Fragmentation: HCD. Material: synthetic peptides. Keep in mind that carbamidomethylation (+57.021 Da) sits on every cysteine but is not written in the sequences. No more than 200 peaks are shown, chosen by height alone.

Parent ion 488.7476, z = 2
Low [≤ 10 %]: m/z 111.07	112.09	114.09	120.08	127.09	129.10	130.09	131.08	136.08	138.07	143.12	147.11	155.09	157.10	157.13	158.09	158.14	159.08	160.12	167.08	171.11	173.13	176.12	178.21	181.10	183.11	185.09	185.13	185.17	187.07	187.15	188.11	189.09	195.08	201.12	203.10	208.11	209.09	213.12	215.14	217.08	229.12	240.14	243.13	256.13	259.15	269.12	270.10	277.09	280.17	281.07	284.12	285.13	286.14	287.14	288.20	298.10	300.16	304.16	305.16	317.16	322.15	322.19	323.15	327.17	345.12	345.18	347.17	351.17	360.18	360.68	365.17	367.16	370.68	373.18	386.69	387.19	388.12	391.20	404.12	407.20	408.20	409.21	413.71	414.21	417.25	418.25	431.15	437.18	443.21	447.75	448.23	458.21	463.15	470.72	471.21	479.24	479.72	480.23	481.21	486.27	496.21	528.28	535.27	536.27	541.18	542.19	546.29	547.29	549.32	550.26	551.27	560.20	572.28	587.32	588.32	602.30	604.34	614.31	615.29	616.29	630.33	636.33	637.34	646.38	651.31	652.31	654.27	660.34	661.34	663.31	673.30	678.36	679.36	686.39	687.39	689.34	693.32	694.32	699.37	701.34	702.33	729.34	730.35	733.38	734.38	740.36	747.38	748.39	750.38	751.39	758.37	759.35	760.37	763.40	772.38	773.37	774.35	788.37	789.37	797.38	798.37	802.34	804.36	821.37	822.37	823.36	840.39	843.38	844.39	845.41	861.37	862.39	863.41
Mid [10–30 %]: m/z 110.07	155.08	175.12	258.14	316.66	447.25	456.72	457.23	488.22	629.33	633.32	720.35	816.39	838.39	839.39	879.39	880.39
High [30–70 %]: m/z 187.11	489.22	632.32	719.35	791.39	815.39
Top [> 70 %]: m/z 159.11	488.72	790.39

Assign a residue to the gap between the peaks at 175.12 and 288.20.
The gap amounts to 113.08; the matching residue is leucine or isoleucine (L/I) at residue mass 113.08.

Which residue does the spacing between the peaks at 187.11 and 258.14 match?
The interval measures 71.03 and matches alanine (A), residue mass 71.04.

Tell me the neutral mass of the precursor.
M = (m/z − 1.00728) × 2 = 975.481 Da.

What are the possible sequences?
SVASPSCLR
Probability correct: 99%

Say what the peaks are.
- 790.39: y7
- 159.11: a2
- 632.32: y5
- 187.11: b2
- 719.35: y6
- 791.39: y7 isotope
- 316.66: y5 2+
- 175.12: y1
- 258.14: b3
- 633.32: y5 isotope
- 720.35: y6 isotope
- 535.27: y4
- 772.38: y7-H2O
- 159.08: internal AS
- 317.16: y5 2+ isotope
- 615.29: y5-NH3
- 386.69: y7-H2O 2+
- 160.12: a2 isotope
- 256.13: internal ASP
- 448.23: y3
- 360.18: y6 2+
- 158.09: y1-NH3
- 188.11: b2 isotope
- 351.17: y6-H2O 2+
- 345.18: b4
- 131.08: internal AS-CO
- 327.17: b4-H2O
- 240.14: b3-H2O
- 536.27: y4 isotope
- 171.11: internal VA
- 185.09: internal SP
- 701.34: y6-H2O
- 702.33: y6-NH3
- 288.20: y2
- 167.08: internal SP-H2O
- 112.09: imm R-NH3
- 614.31: y5-H2O
- 360.68: y6 2+ isotope
- 176.12: y1 isotope
- 616.29: y5-NH3 isotope
- 157.10: internal SP-CO
- 387.19: y7-H2O 2+ isotope
- 259.15: b3 isotope
- 345.12: internal PSC
- 143.12: internal VA-CO
- 458.21: internal PSCL

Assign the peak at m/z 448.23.
The annotation at m/z 448.23 is y3, which stands for the last 3 residues (CLR), charge 1+.

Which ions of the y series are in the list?
y1, y2, y3, y4, y5, y6 and y7.